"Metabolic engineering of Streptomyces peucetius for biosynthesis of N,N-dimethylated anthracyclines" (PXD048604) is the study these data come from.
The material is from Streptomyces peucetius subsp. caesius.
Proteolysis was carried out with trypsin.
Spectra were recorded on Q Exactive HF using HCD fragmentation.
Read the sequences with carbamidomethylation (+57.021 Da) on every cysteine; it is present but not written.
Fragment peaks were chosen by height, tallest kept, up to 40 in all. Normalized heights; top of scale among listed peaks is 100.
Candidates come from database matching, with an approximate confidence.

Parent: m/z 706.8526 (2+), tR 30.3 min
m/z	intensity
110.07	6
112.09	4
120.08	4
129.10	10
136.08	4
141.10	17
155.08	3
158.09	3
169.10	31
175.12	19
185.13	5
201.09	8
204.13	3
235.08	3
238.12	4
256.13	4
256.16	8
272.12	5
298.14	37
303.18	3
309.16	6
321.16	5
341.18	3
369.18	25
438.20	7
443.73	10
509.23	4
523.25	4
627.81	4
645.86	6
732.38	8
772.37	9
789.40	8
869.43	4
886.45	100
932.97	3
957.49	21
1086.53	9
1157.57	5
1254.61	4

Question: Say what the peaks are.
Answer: [(175.12, "y1+"), (303.18, "y3+"), (732.38, "y7+"), (789.40, "y8+"), (886.45, "y9+"), (443.73, "y9++"), (957.49, "y10+"), (1086.53, "y11+"), (1157.57, "y12+"), (1254.61, "y13+"), (627.81, "y13++"), (256.13, "b3+"), (158.09, "y1-NH3+"), (772.37, "y8-NH3+"), (869.43, "y9-NH3+"), (238.12, "b3-H2O+"), (309.16, "b4-H2O+"), (438.20, "b5-H2O+"), (509.23, "b6-H2O+"), (141.10, "internal-AP-CO"), (155.08, "internal-PG"), (169.10, "internal-AP"), (201.09, "internal-AE"), (272.12, "internal-AEA"), (298.14, "internal-PAE"), (369.18, "internal-APAE"), (523.25, "internal-PAEAPG"), (112.09, "immonium R-NH3"), (120.08, "immonium F")]

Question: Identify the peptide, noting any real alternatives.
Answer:
1. SAPAEAPGPGQFAGR (99%)

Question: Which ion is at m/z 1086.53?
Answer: The peak at m/z 1086.53 is y11+: the last 11 residues (EAPGPGQFAGR), charge 1+.